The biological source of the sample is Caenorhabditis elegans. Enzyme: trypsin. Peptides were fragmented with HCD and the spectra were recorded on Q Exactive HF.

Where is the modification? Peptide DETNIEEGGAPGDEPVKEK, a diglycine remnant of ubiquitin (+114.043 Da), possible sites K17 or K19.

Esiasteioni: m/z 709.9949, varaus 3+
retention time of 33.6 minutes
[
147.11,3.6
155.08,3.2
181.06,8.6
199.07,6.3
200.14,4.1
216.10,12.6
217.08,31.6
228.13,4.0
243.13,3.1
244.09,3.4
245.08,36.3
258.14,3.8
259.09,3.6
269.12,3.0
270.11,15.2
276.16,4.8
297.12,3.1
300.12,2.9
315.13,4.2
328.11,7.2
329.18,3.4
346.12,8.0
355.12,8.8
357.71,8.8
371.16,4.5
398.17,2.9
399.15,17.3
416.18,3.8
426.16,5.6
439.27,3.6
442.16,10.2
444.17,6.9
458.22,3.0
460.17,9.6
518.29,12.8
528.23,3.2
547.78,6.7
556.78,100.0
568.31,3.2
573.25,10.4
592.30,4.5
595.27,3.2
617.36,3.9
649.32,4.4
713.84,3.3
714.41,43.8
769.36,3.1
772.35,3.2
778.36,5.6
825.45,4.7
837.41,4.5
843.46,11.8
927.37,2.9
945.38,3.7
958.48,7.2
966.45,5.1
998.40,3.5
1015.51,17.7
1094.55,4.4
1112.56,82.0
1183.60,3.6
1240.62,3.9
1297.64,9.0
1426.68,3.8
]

The modification lies on K17, hence DETNIEEGGAPGDEPVK[GG]EK. y1 at 147.11 and y2 at 276.16 can be matched with the modification on K17, but not with it on K19.

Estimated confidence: firm
Assigned peaks:
y1 147.11
PG internal 155.08
NI-CO internal 200.14
TN internal 216.10
a2 217.08
NI internal 228.13
IE internal 243.13
EGG internal 244.09
b2 245.08
y2-H2O 258.14
EE internal 259.09
PGD internal 270.11
y2 276.16
EGGA internal 315.13
b3-H2O 328.11
TNI internal 329.18
b3 346.12
y5(2+) 357.71
PGDE internal 399.15
PVK[GG] internal 439.27
b4-H2O 442.16
ETNI internal 458.22
b4 460.17
y3 518.29
y9-H2O(2+) 547.78
y9(2+) 556.78
EPVK[GG] internal 568.31
b5 573.25
y10(2+) 592.30
PGDEPV internal 595.27
y4 617.36
y12(2+) 649.32
y13(2+) 713.84
y5 714.41
y14-H2O(2+) 769.36
y14(2+) 778.36
y6-H2O 825.45
y6 843.46
b9-H2O 927.37
b9 945.38
y7 958.48
b10-H2O 998.40
y8 1015.51
y9-H2O 1094.55
y9 1112.56
y10 1183.60
y11 1240.62
y12 1297.64
y13 1426.68